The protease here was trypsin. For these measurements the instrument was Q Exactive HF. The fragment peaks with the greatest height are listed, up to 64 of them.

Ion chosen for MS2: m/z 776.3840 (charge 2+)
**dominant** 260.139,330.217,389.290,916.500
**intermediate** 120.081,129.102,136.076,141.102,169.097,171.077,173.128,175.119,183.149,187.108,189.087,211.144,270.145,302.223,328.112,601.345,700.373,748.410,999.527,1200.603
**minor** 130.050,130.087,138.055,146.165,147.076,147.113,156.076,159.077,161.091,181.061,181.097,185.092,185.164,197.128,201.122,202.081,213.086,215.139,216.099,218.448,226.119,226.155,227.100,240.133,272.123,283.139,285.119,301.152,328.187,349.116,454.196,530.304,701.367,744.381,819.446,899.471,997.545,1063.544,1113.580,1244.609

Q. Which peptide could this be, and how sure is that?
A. STVSNM[+15.9949]PAFANQLR
Confidence in the match: confident

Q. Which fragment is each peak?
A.
916.500  y8+
175.119  y1+
748.410  y6+
270.145  b3-H2O+
601.345  y5+
189.087  b2+
171.077  b2-H2O+
120.081  Imm-F
899.471  y8-NH3+
1113.580  y10-CH4SO+
349.116  int(SNM[+15.9949])
819.446  y7+
744.381  prec-CH4SO++
283.139  int(VSN-H2O)
1063.544  y9+
301.152  int(VSN)
530.304  y4+
161.091  a2+

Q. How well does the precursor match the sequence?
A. Calc. m/z 776.3828, error +1.5 ppm.

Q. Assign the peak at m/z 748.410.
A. The peak at m/z 748.410 is assigned to y6+, which represents the last 6 residues (FANQLR), charge 1+.